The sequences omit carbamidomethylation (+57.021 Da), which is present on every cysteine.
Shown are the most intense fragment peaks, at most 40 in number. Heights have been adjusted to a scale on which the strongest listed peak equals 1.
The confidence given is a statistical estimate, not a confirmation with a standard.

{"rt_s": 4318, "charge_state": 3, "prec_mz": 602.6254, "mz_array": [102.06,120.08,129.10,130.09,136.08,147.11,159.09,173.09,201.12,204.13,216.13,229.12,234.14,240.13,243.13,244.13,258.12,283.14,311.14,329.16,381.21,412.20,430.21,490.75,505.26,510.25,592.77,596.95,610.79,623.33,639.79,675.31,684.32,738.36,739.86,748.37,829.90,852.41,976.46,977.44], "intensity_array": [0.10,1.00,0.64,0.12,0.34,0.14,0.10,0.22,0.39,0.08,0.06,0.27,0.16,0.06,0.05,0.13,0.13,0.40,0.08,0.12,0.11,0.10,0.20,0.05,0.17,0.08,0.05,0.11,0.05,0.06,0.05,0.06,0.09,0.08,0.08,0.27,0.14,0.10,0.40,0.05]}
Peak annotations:
102.06: immonium E
120.08: immonium F
129.10: y1-H2O+
130.09: y1-NH3+
136.08: immonium Y
147.11: y1+
201.12: internal-DI-CO
216.13: y2-H2O+
229.12: internal-DI
234.14: y2+
243.13: internal-IE
283.14: a2+
311.14: b2+
381.21: y3+
490.75: y8++
510.25: y4+
596.95: precursor-NH3+++
610.79: y10-H2O++
623.33: y5+
639.79: b10-H2O++
675.31: y11-H2O++
684.32: y11++
738.36: y6+
739.86: y12-NH3++
748.37: y12++
829.90: y13++
852.41: y7+
Sequence: FYKEEEKNDIEFSK
P(correct): 99%
Could also be: none found
Modifications: none; Matched intensity: 74%; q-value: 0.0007

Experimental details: The sample comes from Physcomitrium patens. Experimental condition: material: protonema; treatment: high light; time: 1 h; mixed genotypes: wild type background (plastid roGFP2 sensor line) and gr1 knockout. Digest: trypsin. Instrument: Q Exactive (fragmentation by HCD).